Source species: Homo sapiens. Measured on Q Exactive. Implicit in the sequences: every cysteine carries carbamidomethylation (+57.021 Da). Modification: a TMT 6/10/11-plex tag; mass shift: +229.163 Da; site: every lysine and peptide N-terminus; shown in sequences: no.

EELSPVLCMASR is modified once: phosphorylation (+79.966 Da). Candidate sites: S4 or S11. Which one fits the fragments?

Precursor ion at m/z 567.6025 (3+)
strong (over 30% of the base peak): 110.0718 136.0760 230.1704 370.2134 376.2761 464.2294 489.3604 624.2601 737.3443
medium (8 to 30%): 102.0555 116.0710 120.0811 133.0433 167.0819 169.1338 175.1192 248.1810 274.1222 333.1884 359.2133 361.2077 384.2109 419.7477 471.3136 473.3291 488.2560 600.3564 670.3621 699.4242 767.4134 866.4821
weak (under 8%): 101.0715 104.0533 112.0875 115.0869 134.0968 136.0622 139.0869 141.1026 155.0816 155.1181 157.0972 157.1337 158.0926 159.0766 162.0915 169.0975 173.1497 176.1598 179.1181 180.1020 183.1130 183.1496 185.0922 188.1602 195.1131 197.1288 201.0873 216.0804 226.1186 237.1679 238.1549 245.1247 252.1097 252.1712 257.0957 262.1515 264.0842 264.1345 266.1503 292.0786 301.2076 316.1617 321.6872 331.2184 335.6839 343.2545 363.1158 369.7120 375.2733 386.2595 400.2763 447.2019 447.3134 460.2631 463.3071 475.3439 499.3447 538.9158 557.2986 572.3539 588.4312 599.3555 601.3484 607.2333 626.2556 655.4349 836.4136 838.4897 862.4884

Answer: S4 (EELS[Phospho]PVLCMASR). The evidence from y4 at 464.2294, y5 at 624.2601 and y6 at 737.3443 fits S4 and not S11.

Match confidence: 99%
Marked peaks: 175.1192 y1; 262.1515 y2; 333.1884 y3; 464.2294 y4; 624.2601 y5; 737.3443 y6; 836.4136 y7; 359.2133 b1; 488.2560 b2; 158.0926 y1-NH3; 245.1247 y2-NH3; 316.1617 y3-NH3; 447.2019 y4-NH3; 607.2333 y5-NH3; 670.3621 b4-H3PO4; 767.4134 b5-H3PO4; 866.4821 b6-H3PO4; 331.2184 a1; 460.2631 a2; 363.1158 int(CMA); 102.0555 imm. E; 104.0533 imm. M; 112.0875 imm. R-NH3; 133.0433 imm. C(cam); 230.1704 intact tag